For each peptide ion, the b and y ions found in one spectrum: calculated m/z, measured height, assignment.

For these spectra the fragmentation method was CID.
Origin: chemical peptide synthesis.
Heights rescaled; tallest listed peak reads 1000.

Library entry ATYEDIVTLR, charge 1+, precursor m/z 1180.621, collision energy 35
(336.155,2) = b_3
(389.251,24) = y_3
(465.198,16) = b_4
(488.319,46) = y_4
(580.225,50) = b_5
(601.403,1000) = y_5
(693.309,65) = b_6
(716.430,286) = y_6
(792.377,32) = b_7
(845.473,18) = y_7
(893.425,19) = b_8
(1006.509,14) = b_9
(1008.536,40) = y_8
(1109.584,21) = y_9

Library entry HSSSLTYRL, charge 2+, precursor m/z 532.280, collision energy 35
(200.085,7) = b_4^2
(225.098,406) = b_2
(288.203,41) = y_2
(307.151,7) = b_6^2
(312.130,59) = b_3
(333.203,11) = y_5^2
(388.682,88) = b_7^2
(399.162,137) = b_4
(420.235,15) = y_7^2
(451.266,102) = y_3
(466.733,559) = b_8^2
(512.246,65) = b_5
(552.314,169) = y_4
(613.294,40) = b_6
(665.398,193) = y_5
(752.430,462) = y_6
(776.357,45) = b_7
(839.462,1000) = y_7
(926.494,842) = y_8
(932.458,5) = b_8

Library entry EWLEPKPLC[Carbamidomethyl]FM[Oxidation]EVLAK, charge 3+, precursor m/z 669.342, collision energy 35
(218.150,4) = y_2
(280.176,9) = y_5^2
(316.129,14) = b_2
(331.234,7) = y_3
(353.694,4) = y_6^2
(392.205,1) = b_6^2
(427.228,16) = y_7^2
(429.213,8) = b_3
(430.302,7) = y_4
(497.274,1) = b_8^2
(507.243,19) = y_8^2
(558.256,22) = b_4
(559.345,24) = y_5
(577.289,4) = b_9^2
(612.312,28) = y_10^2
(655.309,4) = b_5
(676.359,9) = y_11^2
(706.380,18) = y_6
(724.886,1000) = y_12^2
(783.404,2) = b_6
(788.862,1) = b_12^2
(789.407,298) = y_13^2
(838.397,7) = b_13^2
(845.949,215) = y_14^2
(853.449,45) = y_7
(880.456,1) = b_7
(894.939,3) = b_14^2
(930.457,2) = b_15^2
(993.540,2) = b_8
(1013.479,9) = y_8
(1126.563,1) = y_9
(1153.571,1) = b_9
(1223.616,11) = y_10
(1300.639,1) = b_10
(1351.711,1) = y_11

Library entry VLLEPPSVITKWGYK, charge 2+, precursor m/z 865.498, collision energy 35
(310.176,2) = y_2
(326.244,25) = b_3
(367.198,14) = y_3
(448.255,2) = y_7^2
(455.286,45) = b_4
(541.306,17) = y_9^2
(552.339,11) = b_5
(553.277,39) = y_4
(589.832,44) = y_10^2
(638.358,1000) = y_11^2
(649.392,7) = b_6
(681.372,19) = y_5
(682.403,10) = b_12^2
(702.880,70) = y_12^2
(710.914,16) = b_13^2
(736.424,21) = b_7
(759.422,128) = y_13^2
(782.420,29) = y_6
(792.445,36) = b_14^2
(815.964,56) = y_14^2
(835.492,75) = b_8
(895.504,34) = y_7
(948.576,20) = b_9
(994.572,14) = y_8
(1049.624,9) = b_10
(1081.604,16) = y_9
(1177.719,7) = b_11
(1178.657,68) = y_10
(1275.710,632) = y_11
(1363.798,15) = b_12
(1404.752,39) = y_12
(1420.820,7) = b_13
(1517.836,17) = y_13
(1583.883,10) = b_14

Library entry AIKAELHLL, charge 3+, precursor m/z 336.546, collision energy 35
(132.102,24) = y_1
(157.115,188) = b_3^2
(185.128,67) = b_2
(192.634,2) = b_4^2
(245.186,28) = y_2
(248.168,8) = y_4^2
(257.155,12) = b_5^2
(312.689,4) = y_5^2
(313.223,10) = b_3
(313.697,10) = b_6^2
(348.208,5) = y_6^2
(382.227,113) = b_7^2
(382.245,113) = y_3
(384.261,3) = b_4
(412.255,1000) = y_7^2
(438.769,87) = b_8^2
(468.797,586) = y_8^2
(495.329,29) = y_4
(513.303,7) = b_5
(624.372,4) = y_5
(626.387,5) = b_6
(695.409,15) = y_6
(763.446,2) = b_7
(823.504,1) = y_7

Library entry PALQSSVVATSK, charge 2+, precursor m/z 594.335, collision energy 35
(169.097,53) = b_2
(234.145,62) = y_2
(282.181,208) = b_3
(302.687,1) = y_6^2
(335.193,118) = y_3
(346.203,1) = y_7^2
(406.230,213) = y_4
(410.240,232) = b_4
(453.748,21) = y_9^2
(497.272,86) = b_5
(505.298,166) = y_5
(510.290,73) = y_10^2
(545.809,9) = y_11^2
(584.304,31) = b_6
(604.366,103) = y_6
(683.372,53) = b_7
(691.398,316) = y_7
(778.430,1000) = y_8
(782.441,82) = b_8
(853.478,56) = b_9
(906.489,591) = y_9
(954.525,35) = b_10
(1019.573,611) = y_10
(1041.557,9) = b_11
(1090.610,171) = y_11

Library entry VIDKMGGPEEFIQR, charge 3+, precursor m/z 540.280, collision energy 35
(175.119,12) = y_1
(213.160,116) = b_2
(228.644,1) = b_4^2
(282.169,9) = y_4^2
(294.165,1) = b_5^2
(303.178,46) = y_2
(322.675,1) = b_6^2
(328.187,11) = b_3
(346.690,4) = y_5^2
(351.186,1) = b_7^2
(399.713,6) = b_8^2
(411.211,2) = y_6^2
(416.262,87) = y_3
(456.282,10) = b_4
(459.738,35) = y_7^2
(464.234,33) = b_9^2
(488.248,17) = y_8^2
(516.759,15) = y_9^2
(528.755,85) = b_10^2
(563.330,107) = y_4
(582.279,18) = y_10^2
(587.322,11) = b_5
(602.289,42) = b_11^2
(644.344,20) = b_6
(646.327,55) = y_11^2
(658.831,17) = b_12^2
(692.373,69) = y_5
(701.365,23) = b_7
(703.840,1000) = y_12^2
(722.861,18) = b_13^2
(760.382,191) = y_13^2
(821.415,12) = y_6
(918.468,2) = y_7
(927.460,15) = b_9
(975.489,3) = y_8
(1032.511,3) = y_9
(1056.503,12) = b_10
(1163.551,5) = y_10
(1203.571,4) = b_11
(1316.656,1) = b_12

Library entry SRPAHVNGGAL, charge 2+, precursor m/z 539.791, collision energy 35
(203.139,4) = y_2
(244.140,103) = b_2
(275.148,7) = b_5^2
(317.182,14) = y_4
(324.682,12) = b_6^2
(341.193,6) = b_3
(381.704,82) = b_7^2
(412.230,50) = b_4
(431.225,68) = y_5
(438.725,396) = b_9^2
(474.244,1000) = b_10^2
(496.275,2) = y_10^2
(530.293,307) = y_6
(549.289,138) = b_5
(648.358,180) = b_6
(667.352,25) = y_7
(738.389,4) = y_8
(762.401,62) = b_7
(819.422,10) = b_8
(835.442,194) = y_9
(876.443,11) = b_9
(947.481,5) = b_10
(991.543,4) = y_10

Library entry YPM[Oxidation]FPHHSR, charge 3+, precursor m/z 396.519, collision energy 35
(175.119,16) = y_1
(200.109,71) = y_3^2
(261.123,65) = b_2
(262.151,38) = y_2
(268.638,35) = y_4^2
(317.164,50) = y_5^2
(390.699,448) = y_6^2
(395.173,1) = b_6^2
(399.210,5) = y_3
(408.159,8) = b_3
(463.703,25) = b_7^2
(464.216,518) = y_7^2
(507.219,16) = b_8^2
(512.743,1000) = y_8^2
(536.269,16) = y_4
(555.227,16) = b_4
(633.322,33) = y_5
(652.280,5) = b_5
(780.390,16) = y_6
(789.339,27) = b_6
(926.398,1) = b_7
(927.425,1) = y_7

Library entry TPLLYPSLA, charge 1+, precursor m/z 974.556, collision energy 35
(312.192,68) = b_3
(387.224,235) = y_4
(425.276,164) = b_4
(550.287,339) = y_5
(588.339,799) = b_5
(663.371,57) = y_6
(685.392,66) = b_6
(772.424,164) = b_7
(776.455,9) = y_7
(873.508,53) = y_8
(885.508,1000) = b_8